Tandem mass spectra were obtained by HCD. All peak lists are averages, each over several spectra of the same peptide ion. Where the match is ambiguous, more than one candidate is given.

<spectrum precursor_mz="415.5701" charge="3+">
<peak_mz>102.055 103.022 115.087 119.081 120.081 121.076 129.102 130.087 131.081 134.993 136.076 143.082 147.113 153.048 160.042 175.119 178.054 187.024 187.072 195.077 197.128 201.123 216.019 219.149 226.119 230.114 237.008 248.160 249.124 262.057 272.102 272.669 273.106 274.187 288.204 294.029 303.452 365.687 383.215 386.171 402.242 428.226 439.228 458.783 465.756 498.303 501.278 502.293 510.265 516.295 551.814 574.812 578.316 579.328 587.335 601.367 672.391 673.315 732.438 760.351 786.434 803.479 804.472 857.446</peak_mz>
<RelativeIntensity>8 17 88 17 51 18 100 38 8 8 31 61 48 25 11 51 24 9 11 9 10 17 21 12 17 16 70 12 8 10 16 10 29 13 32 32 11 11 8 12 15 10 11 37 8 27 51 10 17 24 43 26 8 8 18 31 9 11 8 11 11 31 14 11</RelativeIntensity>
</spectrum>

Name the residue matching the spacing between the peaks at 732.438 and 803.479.
The observed gap, 71.041, agrees with the residue mass of alanine (A), 71.037.

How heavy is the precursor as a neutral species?
M = (m/z − 1.00728) × 3 = 1243.688 Da.

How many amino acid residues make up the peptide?
The peptide is 13 residues long.

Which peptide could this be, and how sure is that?
AAADIASRVSGVK (secure, 99%)

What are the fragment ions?
* 115.087 = a2
* 129.102 = y1-H2O
* 130.087 = y1-NH3
* 143.082 = b2
* 147.113 = y1
* 402.242 = y8++
* 458.783 = y9++
* 516.295 = y10++
* 551.814 = y11++
* 587.335 = y12++
* 732.438 = y7
* 803.479 = y8
* 804.472 = y8 isotope

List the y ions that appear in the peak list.
y1, y7, y8, y9, y10, y11 and y12.

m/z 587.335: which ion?
m/z 587.335, ion y12++, the last 12 residues (AADIASRVSGVK), charge 2+.